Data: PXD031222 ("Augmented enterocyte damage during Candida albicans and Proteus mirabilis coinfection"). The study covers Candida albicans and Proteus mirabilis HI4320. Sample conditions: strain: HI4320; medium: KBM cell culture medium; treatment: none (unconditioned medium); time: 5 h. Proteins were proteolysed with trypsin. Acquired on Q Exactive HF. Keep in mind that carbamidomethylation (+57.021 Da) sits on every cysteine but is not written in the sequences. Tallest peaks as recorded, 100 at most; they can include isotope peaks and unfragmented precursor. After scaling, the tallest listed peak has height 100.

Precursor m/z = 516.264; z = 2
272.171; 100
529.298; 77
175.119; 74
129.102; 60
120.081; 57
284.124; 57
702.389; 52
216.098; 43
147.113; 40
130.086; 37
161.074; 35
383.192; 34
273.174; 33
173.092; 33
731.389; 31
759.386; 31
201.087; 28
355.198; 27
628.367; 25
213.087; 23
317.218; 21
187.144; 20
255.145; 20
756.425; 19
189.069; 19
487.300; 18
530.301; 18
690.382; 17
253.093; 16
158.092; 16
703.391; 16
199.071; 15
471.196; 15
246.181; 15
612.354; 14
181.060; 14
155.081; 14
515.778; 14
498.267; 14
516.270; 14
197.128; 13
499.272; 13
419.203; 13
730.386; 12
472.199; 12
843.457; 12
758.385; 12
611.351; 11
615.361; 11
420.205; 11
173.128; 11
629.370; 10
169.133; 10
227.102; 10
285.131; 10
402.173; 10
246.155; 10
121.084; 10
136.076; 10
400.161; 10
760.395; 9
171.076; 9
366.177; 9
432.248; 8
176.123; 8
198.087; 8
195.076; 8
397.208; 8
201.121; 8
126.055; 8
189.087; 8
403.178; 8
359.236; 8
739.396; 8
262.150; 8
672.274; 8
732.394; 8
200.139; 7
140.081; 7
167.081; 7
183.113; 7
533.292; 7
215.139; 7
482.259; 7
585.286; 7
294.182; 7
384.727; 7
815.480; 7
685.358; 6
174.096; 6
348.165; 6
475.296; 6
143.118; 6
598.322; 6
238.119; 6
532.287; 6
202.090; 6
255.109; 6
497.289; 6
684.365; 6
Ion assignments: y1 147.113, y2 246.181, y3 317.218, y4 432.248, y5 529.298, y6 628.367, y7 756.425, y8 843.457, b2 189.069, y1-H2O 129.102, y1-NH3 130.086, y7-NH3 739.396, a2 161.074, PDA internal 284.124, VPDA internal 383.192, y5 isotope 530.301, y6 isotope 629.370
Leading candidate: GMSQVPDAVK (0.99)
Chemical formula: C43H74N12O15S
Monoisotopic mass: 1030.5117 Da
Explained intensity: 29%
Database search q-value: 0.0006
Source protein: Signal recognition particle protein (ffh, B4EUW3)
Position in protein: 356-365
Precursor neutral mass: 1030.513 Da
Specificity: one end was not made by the enzyme